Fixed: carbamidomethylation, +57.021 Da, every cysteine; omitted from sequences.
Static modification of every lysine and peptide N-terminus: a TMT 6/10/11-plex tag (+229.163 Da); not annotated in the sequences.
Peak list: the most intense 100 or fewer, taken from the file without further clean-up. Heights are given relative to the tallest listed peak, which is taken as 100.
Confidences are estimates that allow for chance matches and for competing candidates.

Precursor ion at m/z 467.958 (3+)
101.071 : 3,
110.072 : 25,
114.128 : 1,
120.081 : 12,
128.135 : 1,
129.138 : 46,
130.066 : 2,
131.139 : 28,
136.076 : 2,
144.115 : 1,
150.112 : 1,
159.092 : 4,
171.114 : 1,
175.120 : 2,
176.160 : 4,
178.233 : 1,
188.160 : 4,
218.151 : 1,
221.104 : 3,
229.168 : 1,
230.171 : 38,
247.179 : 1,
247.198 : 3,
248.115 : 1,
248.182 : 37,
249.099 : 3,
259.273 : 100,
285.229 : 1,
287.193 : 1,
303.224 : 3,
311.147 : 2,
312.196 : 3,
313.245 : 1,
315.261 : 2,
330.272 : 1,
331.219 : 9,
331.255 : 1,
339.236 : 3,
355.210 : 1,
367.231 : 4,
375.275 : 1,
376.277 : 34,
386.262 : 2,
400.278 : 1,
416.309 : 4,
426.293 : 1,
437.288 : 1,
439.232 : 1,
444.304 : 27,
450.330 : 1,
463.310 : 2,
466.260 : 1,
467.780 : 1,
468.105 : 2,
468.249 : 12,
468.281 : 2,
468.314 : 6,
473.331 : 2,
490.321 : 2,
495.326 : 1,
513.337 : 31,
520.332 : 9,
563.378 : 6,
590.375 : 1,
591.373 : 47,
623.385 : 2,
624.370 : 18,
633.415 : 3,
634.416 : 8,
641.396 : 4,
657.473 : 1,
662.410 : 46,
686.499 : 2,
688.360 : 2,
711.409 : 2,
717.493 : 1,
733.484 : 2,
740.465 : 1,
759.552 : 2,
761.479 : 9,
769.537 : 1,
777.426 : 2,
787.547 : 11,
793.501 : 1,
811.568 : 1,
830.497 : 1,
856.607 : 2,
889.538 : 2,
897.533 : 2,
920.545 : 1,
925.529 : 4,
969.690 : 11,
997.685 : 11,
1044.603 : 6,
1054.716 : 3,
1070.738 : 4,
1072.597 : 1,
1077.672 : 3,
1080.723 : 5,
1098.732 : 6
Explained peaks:
376.277  y1
513.337  y2
641.396  y3
740.465  y4
331.219  b1
444.304  b2
591.373  b3
662.410  b4
761.479  b5
889.538  b6
495.326  y2-H2O
623.385  y3-H2O
624.370  y3-NH3
426.293  b2-H2O
303.224  a1
416.309  a2
563.378  a3
634.416  a4
733.484  a5
171.114  AV internal
101.071  imm Q
110.072  imm H
120.081  imm F
230.171  intact tag
128.135  reporter
129.138  reporter
131.139  reporter
ID: TIFAVQHK, probability 99%
Modifications: only the fixed ones
Molecular formula: C60[13C]8H110N14[15N]2O15
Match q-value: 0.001
Protein's organism: Bacillus subtilis
Specificity: one end was not made by the enzyme

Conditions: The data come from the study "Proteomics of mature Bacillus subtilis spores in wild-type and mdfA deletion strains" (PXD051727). Derived from Bacillus subtilis PY79. The sample: strain: PY79; material: mature spores; extract: high pH reversed-phase peptide fraction; fraction: 8. Digestion: trypsin. These spectra were measured on Orbitrap Fusion.